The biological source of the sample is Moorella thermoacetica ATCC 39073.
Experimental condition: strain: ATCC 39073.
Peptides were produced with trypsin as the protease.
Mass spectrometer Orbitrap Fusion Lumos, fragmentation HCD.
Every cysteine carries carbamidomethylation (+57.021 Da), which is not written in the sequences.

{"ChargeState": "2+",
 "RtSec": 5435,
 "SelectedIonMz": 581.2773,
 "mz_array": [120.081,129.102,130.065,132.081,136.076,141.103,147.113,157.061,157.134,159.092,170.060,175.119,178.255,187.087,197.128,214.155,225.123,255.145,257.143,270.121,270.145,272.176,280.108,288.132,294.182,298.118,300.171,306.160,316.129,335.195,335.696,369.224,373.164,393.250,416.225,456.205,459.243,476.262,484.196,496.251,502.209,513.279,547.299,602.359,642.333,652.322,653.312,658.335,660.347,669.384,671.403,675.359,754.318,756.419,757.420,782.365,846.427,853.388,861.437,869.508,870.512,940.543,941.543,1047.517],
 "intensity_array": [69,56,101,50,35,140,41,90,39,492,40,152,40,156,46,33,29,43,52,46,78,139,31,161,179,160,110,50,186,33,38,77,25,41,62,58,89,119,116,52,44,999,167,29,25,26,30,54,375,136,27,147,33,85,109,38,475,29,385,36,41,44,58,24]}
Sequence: EWWFPGSPR
Posterior probability: 99%
PTMs: none | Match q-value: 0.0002 | Order not fixed by the main ion series: E1-W2, G6-S7
Fragment ions:
m/z 513.279: y5+
m/z 159.092: imm(W)
m/z 846.427: y7+
m/z 660.347: y6+
m/z 316.129: b2+
m/z 288.132: a2+
m/z 298.118: b2-H2O+
m/z 175.119: y1+
m/z 272.176: y2+
m/z 484.196: b3-H2O+
m/z 120.081: imm(F)
m/z 416.225: y4+
m/z 257.143: y5++
m/z 496.251: y5-NH3+
m/z 502.209: b3+
m/z 255.145: y2-NH3+
m/z 642.333: y6-H2O+
m/z 373.164: internal-WW
Likely co-fragmented peptide: LWWQAPGFR [z=2] - b2+ 300.171, y4+ 476.262, y5+ 547.299, y6+ 675.359, y7+ 861.437, y8+ 1047.517